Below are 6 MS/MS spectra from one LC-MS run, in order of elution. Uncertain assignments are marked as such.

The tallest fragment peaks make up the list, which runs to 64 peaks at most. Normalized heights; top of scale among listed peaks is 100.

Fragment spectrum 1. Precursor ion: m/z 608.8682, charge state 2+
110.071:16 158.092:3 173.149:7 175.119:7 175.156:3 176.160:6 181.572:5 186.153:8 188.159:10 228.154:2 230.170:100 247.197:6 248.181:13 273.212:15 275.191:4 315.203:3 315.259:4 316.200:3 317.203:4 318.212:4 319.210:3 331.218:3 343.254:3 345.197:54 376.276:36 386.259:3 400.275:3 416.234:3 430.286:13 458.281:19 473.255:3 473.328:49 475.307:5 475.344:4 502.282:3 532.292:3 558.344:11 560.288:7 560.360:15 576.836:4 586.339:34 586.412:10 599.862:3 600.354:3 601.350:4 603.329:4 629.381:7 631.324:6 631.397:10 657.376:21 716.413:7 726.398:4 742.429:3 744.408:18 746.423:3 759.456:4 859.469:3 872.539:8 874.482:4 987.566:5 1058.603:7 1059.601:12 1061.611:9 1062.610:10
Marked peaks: 230.170 -> whole tag; 345.197 -> b1; 473.328 -> y2; 376.276 -> y1; 586.339 -> b3; 657.376 -> b4; 458.281 -> b2; 744.408 -> b5; 560.360 -> y3; 430.286 -> a2; 558.344 -> a3; 631.397 -> y4; 872.539 -> y6; 716.413 -> a5; 629.381 -> a4; 759.456 -> y5; 726.398 -> b5-H2O; 317.203 -> a1; 599.862 -> prec-H2O++; 600.354 -> prec-NH3++; 316.200 -> y4++; 742.429 -> y5-NH3
Putative IDs:
1. [+229.1629]-DLQASPK[+229.1629] [85%]
2. something else [15%]

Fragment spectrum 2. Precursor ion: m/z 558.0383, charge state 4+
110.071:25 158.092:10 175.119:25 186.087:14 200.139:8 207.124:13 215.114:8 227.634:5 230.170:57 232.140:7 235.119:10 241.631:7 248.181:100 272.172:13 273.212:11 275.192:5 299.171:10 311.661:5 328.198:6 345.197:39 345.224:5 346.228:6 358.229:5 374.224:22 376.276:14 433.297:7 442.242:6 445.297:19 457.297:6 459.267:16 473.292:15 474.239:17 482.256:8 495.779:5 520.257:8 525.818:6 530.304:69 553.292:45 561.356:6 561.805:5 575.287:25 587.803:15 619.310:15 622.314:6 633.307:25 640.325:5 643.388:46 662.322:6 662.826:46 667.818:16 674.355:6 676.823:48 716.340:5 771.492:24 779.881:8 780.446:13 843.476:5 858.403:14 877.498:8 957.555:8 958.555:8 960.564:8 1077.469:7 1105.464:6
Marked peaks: 230.170 -> whole tag; 553.292 -> b3; 345.197 -> b1; 110.071 -> imm(H); 175.119 -> y1; 158.092 -> y1-NH3; 215.114 -> y2-NH3; 482.256 -> b2; 232.140 -> y2; 241.631 -> b2++; 622.314 -> b4-H2O; 640.325 -> b4; 311.661 -> b4-H2O++
Putative IDs:
1. [+229.1629]-DHASIQMNVAEVDRTTGR [60%]
2. something else [40%]

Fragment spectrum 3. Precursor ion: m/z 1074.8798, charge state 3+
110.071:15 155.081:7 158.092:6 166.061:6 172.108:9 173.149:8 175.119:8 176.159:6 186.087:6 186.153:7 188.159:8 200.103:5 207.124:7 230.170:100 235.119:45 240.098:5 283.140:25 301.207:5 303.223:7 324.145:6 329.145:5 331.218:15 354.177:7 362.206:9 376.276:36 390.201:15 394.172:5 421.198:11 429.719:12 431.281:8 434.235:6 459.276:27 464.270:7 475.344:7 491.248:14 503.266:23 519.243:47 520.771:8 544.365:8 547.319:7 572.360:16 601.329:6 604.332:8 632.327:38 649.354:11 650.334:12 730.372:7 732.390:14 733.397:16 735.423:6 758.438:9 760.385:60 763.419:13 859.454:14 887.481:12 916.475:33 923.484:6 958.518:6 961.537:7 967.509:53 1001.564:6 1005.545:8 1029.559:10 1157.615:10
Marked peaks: 230.170 -> whole tag; 760.385 -> b4; 967.509 -> y8; 519.243 -> b2; 632.327 -> b3; 916.475 -> b6; 283.140 -> internal QPG; 733.397 -> y6; 110.071 -> imm(H); 390.201 -> b1; 491.248 -> a2; 732.390 -> a4; 859.454 -> b5; 421.198 -> internal PHW; 1029.559 -> b7; 1157.615 -> b8; 362.206 -> a1; 604.332 -> a3; 175.119 -> y1; 547.319 -> y5; 354.177 -> internal PGQA; 434.235 -> y4; 1001.564 -> a7; 158.092 -> y1-NH3; 329.145 -> internal QAE
Putative IDs:
1. [+229.1629]-C[+57.0215]ELQVGLQPGQAEQLTASDPHWLTTGR isolated at M+1 [90%]
Further peaks fit a co-eluting peptide: [+229.1629]-TGDFLIEVNNENVVK[+229.1629] (2+, m/z 1075.10): 376.276 -> y1; 475.344 -> y2; 503.266 -> b3; 650.334 -> b4; 763.419 -> b5; 1005.545 -> b7

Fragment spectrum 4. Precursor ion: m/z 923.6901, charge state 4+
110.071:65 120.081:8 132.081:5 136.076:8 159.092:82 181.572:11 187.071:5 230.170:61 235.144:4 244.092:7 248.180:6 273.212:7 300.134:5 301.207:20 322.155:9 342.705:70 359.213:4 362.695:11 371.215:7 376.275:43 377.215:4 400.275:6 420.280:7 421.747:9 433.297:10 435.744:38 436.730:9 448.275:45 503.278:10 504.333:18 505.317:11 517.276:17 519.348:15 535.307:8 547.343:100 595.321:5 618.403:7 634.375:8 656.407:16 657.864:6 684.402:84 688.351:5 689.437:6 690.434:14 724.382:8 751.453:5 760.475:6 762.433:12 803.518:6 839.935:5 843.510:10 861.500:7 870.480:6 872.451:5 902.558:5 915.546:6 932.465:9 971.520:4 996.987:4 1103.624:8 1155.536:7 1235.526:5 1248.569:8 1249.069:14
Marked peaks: 547.343 -> b3; 684.402 -> b4; 159.092 -> imm(W); 342.705 -> b4++; 110.071 -> imm(H); 230.170 -> whole tag; 448.275 -> b2; 376.275 -> y1; 435.744 -> b5++; 301.207 -> b1; 517.276 -> b6++; 656.407 -> a4; 519.348 -> a3; 505.317 -> y2; 843.510 -> y6-CH4SO; 120.081 -> imm(F); 136.076 -> imm(Y); 273.212 -> a1; 420.280 -> a2; 618.403 -> y3; 244.092 -> internal GEG; 689.437 -> y4; 760.475 -> y5; 870.480 -> b5; 187.071 -> internal GE; 595.321 -> b8++; 688.351 -> b10++
Putative IDs:
1. [+229.1629]-AFVHWYVGEGMEEGEFSEAREDM[+15.9949]AALEK[+229.1629] [45%]
2. [+229.1629]-AFVHWYVGEGM[+15.9949]EEGEFSEAREDMAALEK[+229.1629] [40%]

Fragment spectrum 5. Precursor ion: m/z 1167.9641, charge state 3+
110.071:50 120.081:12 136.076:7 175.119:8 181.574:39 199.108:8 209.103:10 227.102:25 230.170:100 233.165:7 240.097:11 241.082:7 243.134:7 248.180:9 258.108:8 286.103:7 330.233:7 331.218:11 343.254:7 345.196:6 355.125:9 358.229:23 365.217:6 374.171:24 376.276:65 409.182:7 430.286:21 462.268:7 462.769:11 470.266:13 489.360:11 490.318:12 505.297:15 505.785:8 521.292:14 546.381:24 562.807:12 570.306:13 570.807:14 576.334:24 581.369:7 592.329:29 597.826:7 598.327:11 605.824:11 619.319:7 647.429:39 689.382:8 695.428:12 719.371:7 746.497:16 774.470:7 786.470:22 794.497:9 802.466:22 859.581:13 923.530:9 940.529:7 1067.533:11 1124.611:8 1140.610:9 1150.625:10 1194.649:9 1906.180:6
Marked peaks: 230.170 -> whole tag; 376.276 -> y1; 110.071 -> imm(H); 647.429 -> y4; 374.171 -> internal PEF; 576.334 -> b3; 546.381 -> y3; 358.229 -> b1; 786.470 -> b5; 746.497 -> y5; 505.297 -> b2; 859.581 -> y6; 120.081 -> imm(F); 462.769 -> b6++ isotope; 598.327 -> b9++ isotope; 489.360 -> y2; 923.530 -> b6; 1194.649 -> b9; 409.182 -> internal HAEA; 597.826 -> b9++; 330.233 -> a1; 619.319 -> internal PIHAEA; 462.268 -> b6++
Putative IDs:
1. [+229.1629]-QFAPIHAEAPEFIEM[+15.9949]SVEQEILVTGIK[+229.1629] isolated at M+1 [90%]

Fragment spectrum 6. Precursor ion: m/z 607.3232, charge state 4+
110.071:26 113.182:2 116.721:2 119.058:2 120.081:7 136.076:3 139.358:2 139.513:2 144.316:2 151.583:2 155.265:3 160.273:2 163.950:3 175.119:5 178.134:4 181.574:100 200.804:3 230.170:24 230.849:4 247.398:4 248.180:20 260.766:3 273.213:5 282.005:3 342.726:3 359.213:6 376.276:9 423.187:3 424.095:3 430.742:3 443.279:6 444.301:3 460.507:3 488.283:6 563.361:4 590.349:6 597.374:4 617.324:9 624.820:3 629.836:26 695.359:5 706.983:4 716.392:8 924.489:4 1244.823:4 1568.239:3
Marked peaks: 629.836 -> b9++; 110.071 -> imm(H); 230.170 -> whole tag; 617.324 -> y5; 716.392 -> y6; 488.283 -> y4; 695.359 -> b10++; 175.119 -> y1; 924.489 -> y8
Putative IDs:
1. [+229.1629]-RLEEALMADMLAHVEELAR [90%]

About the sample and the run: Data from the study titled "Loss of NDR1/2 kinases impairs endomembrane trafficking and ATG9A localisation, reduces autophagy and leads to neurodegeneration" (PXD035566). Organism of origin: Mus musculus. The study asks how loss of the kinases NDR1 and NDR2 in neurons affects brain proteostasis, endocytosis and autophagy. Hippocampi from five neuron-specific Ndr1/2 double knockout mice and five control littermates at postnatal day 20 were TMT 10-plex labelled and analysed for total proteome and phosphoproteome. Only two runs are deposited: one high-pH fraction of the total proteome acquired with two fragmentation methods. Sample conditions: strain: C57BL/6J background; material: hippocampus; time: postnatal day 20; extract: total proteome (phospho-enrichment flow-through), high-pH reversed-phase fraction; tmt mix: 5 control and 5 Ndr1/2 double knockout hippocampi; fraction: high-pH fraction 4. The peptides come from proteins digested with trypsin. The mass spectrometer used was Orbitrap Eclipse, with HCD as the fragmentation method.